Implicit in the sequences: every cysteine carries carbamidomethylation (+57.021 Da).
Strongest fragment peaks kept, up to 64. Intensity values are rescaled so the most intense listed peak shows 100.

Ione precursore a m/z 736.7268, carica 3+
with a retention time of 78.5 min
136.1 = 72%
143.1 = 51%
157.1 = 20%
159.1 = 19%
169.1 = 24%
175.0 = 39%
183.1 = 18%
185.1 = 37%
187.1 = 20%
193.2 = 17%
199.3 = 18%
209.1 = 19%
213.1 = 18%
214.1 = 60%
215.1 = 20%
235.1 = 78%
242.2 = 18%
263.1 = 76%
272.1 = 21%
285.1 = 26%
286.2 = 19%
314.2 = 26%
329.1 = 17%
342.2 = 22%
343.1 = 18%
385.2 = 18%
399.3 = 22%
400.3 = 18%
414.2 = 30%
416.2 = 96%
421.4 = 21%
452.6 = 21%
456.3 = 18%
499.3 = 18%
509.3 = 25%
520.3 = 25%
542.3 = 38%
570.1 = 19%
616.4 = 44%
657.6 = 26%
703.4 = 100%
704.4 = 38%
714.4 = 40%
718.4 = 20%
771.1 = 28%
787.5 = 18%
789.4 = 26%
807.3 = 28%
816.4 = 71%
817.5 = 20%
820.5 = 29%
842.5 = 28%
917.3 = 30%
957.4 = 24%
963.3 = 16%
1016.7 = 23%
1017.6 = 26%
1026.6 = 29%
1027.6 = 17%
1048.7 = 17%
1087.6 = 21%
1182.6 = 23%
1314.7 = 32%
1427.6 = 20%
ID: VYLPGEHVATDPLLSSLPSGR, good, 90%
PTMs: none; Chemical formula: C99H158N26O31; Mass error: -0.0 ppm; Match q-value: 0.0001
Fragment assignments: y7 703.4 | y4 416.2 | a2 235.1 | b2 263.1 | imm. Y 136.1 | y8 816.4 | y2-18 214.1 | y6 616.4 | y1 175.0 | y7+i 704.4 | y18^2 917.3 | y10 1026.6 | b20^2 1017.6 | y13^2 657.6 | b11 1182.6 | y1-18 157.1 | y8+i 817.5 | y10+i 1027.6

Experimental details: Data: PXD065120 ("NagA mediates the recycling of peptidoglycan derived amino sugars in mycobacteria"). The sample material stems from Mycolicibacterium smegmatis. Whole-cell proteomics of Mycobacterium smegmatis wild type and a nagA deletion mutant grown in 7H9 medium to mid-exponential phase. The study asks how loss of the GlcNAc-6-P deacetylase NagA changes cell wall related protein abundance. Sample details: material: whole cells; medium: Middlebrook 7H9; time: mid-exponential phase (OD600 0.8); genotype: nagA deletion mutant. Enzyme used for proteolysis: trypsin. Mass spectrometer used: Orbitrap Fusion. Expect fragment mass errors of up to 0.5 m/z.